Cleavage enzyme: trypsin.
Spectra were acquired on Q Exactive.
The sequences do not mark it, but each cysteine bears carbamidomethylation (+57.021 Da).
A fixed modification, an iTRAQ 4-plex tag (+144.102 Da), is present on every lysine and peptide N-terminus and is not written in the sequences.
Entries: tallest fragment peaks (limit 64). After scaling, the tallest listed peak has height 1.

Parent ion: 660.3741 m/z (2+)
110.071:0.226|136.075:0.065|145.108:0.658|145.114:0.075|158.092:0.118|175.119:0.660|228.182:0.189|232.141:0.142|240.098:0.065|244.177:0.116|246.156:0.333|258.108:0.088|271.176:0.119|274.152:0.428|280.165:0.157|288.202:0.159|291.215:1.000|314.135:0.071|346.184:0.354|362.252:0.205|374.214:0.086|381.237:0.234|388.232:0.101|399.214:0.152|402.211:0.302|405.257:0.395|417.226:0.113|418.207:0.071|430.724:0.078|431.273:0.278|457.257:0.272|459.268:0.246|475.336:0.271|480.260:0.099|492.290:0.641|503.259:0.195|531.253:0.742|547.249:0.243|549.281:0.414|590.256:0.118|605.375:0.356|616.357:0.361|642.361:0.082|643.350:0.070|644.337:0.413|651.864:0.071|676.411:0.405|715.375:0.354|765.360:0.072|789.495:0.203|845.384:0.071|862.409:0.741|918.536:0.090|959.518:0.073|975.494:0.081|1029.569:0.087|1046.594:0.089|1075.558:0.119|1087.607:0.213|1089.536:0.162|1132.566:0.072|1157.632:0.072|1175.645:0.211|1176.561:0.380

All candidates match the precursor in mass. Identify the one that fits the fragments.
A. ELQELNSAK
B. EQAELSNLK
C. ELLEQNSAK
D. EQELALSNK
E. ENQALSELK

The answer is EQELALSNK, option D.

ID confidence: 0.99
Peak annotations: 145.108 is intact tag | 240.098 is int(QE-H2O) | 246.156 is a1 | 258.108 is int(QE) | 274.152 is b1 | 291.215 is y1 | 374.214 is a2 | 388.232 is y2-NH3 | 402.211 is b2 | 405.257 is y2 | 492.290 is y3 | 503.259 is a3 | 531.253 is b3 | 605.375 is y4 | 644.337 is b4 | 651.864 is precursor-NH3++ | 676.411 is y5 | 715.375 is b5 | 789.495 is y6 | 918.536 is y7 | 1029.569 is y8-NH3 | 1046.594 is y8